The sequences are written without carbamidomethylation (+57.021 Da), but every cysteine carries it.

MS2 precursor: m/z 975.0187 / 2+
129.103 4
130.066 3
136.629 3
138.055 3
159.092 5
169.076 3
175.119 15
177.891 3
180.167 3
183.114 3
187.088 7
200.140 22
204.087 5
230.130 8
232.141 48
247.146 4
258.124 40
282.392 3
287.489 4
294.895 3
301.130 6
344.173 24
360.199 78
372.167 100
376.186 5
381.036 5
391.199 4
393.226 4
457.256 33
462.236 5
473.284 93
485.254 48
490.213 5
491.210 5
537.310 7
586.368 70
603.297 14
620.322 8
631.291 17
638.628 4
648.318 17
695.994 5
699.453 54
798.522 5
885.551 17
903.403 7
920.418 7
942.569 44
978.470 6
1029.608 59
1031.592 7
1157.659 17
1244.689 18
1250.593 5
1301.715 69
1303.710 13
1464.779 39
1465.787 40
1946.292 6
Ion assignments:
y1 +R	175.119
y2 +G	232.141
y3 +Q	360.199
y4 +L	473.284
y5 +L	586.368
y6 +L	699.453
y7 +V	798.522
y8 +S	885.551
y9 +G	942.569
y10 +S	1029.608
y11 +Q	1157.659
y12 +S	1244.689
y13 +G	1301.715
y14 +Y	1464.779
b2 +AW	258.124
b3 +N	372.167
b4 +I	485.254
b5 +Y	648.318
b8 +GSQ	920.418
b12	1250.593
b5-NH3	631.291
b8-NH3	903.403
a2	230.130
a3	344.173
a4	457.256
a5	620.322
int. WN	301.130
int. NIY	391.199
Imm-W	159.092
y14 isotope	1465.787
Proposed sequence: AWNIYGSQSGSVLLLQGR
Confidence in the match: almost certain, 99%
PTMs: none; Calculated monoisotopic mass: 1948.0167 Da; Error: +3.2 ppm; Protein's organism: Homo sapiens; Precursor neutral mass: 1948.023 Da

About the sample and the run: Organism(s): Homo sapiens. The digesting enzyme was trypsin. Fragmentation = HCD.